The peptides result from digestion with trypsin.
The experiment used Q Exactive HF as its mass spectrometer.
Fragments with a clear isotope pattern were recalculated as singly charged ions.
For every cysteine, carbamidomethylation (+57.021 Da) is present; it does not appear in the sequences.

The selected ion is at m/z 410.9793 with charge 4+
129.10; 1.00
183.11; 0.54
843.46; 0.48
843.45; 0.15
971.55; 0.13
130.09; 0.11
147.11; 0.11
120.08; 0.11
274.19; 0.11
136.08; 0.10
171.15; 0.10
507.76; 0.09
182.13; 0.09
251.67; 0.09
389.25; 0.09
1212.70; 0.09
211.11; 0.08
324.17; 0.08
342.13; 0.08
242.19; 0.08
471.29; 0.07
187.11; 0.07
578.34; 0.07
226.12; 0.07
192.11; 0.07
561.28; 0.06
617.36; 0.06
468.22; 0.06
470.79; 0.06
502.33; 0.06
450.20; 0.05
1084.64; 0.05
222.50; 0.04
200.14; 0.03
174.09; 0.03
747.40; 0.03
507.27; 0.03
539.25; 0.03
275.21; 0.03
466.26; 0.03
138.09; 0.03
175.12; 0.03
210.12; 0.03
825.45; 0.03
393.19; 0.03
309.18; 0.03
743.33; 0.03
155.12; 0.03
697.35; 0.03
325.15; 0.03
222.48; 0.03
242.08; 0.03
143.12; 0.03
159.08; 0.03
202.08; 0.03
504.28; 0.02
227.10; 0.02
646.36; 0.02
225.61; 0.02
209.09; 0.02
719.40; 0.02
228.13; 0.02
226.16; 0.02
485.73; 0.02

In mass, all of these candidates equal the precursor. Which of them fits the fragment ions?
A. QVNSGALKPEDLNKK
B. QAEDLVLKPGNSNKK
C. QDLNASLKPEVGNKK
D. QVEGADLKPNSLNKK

A: QVNSGALKPEDLNKK.

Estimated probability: 0.99
Assigned peaks: y1-H2O = 129.10, y1-NH3 = 130.09, y1 = 147.11, a2 = 200.14, b2-H2O = 210.12, b2-NH3 = 211.11, b2 = 228.13, y4^2+ = 251.67, y2 = 275.21, y5^2+ = 309.18, b3-H2O = 324.17, b3-NH3 = 325.15, PED internal = 342.13, y3 = 389.25, b5-H2O = 468.22, y4 = 502.33, b6-H2O = 539.25, b11-H2O^2+ = 561.28, y10^2+ = 578.34, y5 = 617.36, PEDLNK internal = 697.35, y7-H2O = 825.45, y7 = 843.46, y8 = 971.55, y9 = 1084.64, y11 = 1212.70